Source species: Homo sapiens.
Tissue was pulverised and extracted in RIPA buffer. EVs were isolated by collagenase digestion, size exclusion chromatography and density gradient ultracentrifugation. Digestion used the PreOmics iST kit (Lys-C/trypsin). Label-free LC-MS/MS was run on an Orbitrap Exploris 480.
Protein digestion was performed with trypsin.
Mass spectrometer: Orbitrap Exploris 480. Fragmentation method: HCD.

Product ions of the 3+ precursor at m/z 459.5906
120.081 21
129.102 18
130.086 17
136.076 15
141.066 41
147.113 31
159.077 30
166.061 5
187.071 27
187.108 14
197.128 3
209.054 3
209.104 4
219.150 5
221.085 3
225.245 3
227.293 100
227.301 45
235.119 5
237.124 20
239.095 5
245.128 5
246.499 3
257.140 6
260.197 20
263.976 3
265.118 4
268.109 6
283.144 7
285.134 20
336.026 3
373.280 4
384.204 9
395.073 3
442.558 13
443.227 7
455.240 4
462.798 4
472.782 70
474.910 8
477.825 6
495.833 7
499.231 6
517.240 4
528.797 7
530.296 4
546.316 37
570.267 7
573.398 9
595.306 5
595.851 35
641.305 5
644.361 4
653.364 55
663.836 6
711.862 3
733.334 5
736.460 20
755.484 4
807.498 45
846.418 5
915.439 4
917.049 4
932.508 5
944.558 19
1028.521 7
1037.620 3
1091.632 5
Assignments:
  147.113 y(1)
  260.197 y(2)
  373.280 y(3)
  573.398 y(5)
  736.460 y(6)
  807.498 y(7)
  944.558 y(8)
  472.782 y(8) 2+
  1091.632 y(9)
  546.316 y(9) 2+
  595.851 y(10) 2+
  653.364 y(11) 2+
  187.071 b(2)
  570.267 b(5)
  641.305 b(6)
  129.102 y(1)-H2O
  130.086 y(1)-NH3
  644.361 y(11)-H2O 2+
  159.077 a(2)
  209.104 int. HA
  257.140 int. FH-CO
  285.134 int. FH
  384.204 int. VFH
  455.240 int. VFHA
  499.231 int. DVFH
  120.081 imm F
  136.076 imm Y
Call: ADVFHAYLSLLK
How sure: near certain, 99%
Mods: none; Elemental formula: C66H101N15O17; Error: -0.0 ppm; Cleavages seen: 10 of 11; Protein's organism: Homo sapiens; Measured neutral mass: 1375.750 Da